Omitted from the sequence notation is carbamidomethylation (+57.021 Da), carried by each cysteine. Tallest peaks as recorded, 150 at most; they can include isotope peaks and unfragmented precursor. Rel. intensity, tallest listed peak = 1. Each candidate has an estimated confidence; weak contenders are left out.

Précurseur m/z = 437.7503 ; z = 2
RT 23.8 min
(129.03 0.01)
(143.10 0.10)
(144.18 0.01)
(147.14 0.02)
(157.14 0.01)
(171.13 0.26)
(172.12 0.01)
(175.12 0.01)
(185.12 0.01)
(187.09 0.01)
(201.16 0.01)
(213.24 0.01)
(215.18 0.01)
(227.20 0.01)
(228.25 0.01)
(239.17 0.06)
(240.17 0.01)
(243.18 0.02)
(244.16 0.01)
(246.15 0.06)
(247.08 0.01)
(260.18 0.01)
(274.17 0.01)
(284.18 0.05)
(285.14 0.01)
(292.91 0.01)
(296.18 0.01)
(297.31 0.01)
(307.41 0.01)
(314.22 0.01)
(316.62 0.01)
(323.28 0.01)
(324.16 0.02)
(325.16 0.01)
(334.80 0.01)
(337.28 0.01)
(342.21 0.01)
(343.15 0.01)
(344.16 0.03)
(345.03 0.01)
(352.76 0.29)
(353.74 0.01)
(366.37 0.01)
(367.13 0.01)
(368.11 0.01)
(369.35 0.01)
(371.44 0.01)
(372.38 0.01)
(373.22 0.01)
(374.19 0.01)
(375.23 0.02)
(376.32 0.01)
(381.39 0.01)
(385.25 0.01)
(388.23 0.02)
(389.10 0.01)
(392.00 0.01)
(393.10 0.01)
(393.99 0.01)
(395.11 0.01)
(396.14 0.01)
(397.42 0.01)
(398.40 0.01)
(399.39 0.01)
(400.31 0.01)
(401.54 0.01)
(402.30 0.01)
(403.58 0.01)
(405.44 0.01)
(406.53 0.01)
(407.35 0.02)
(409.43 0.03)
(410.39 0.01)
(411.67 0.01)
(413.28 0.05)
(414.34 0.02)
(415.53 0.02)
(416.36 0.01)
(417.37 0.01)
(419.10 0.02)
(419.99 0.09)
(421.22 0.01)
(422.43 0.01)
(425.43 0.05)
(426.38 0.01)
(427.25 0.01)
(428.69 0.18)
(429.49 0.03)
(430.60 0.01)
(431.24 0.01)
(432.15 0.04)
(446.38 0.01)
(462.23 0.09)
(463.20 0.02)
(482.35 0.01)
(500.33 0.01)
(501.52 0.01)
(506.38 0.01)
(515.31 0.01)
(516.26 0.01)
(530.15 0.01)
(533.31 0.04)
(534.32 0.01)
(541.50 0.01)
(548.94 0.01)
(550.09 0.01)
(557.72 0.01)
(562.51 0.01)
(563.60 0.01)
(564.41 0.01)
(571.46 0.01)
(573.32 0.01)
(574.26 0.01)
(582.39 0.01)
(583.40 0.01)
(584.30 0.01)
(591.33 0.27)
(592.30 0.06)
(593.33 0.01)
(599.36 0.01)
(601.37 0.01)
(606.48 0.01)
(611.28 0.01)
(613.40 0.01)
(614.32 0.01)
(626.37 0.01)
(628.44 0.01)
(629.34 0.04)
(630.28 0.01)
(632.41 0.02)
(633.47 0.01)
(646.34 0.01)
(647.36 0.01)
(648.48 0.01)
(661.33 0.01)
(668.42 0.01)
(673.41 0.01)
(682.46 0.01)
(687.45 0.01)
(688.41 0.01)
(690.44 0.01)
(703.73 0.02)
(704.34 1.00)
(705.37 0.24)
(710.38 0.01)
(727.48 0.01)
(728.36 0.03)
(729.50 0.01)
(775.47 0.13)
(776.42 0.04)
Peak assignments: 246.15 y2 +VK | 375.23 y3 +E | 462.23 y4 +S | 591.33 y5 +E | 704.34 y6 +I | 352.76 y6++ | 775.47 y7 +A | 171.13 b2 +VA | 284.18 b3 +I | 413.28 b4 +E | 629.34 b6 +SE | 728.36 b7 +V | 143.10 a2 | 428.69 precursor-H2O++ | 376.32 y3 isotope | 414.34 b4 isotope | 463.20 y4 isotope | 592.30 y5 isotope | 630.28 b6 isotope | 705.37 y6 isotope | 729.50 b7 isotope | 776.42 y7 isotope
Candidates:
  VAIESEVK | 0.99
PTMs: none
Elemental formula: C38H67N9O14
Theoretical neutral mass: 873.4807 Da
Peptide ends: one end was not made by the enzyme

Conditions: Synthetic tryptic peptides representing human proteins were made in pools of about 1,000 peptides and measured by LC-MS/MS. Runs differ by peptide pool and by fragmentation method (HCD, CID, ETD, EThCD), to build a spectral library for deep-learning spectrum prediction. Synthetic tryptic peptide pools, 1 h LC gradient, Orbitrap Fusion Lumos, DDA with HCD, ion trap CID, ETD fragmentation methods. The sample: run type: standard; material: synthetic tryptic peptide pool. These are CID spectra. Expect fragment mass errors of up to 0.5 m/z. No biological sample was used; the peptides were synthesised.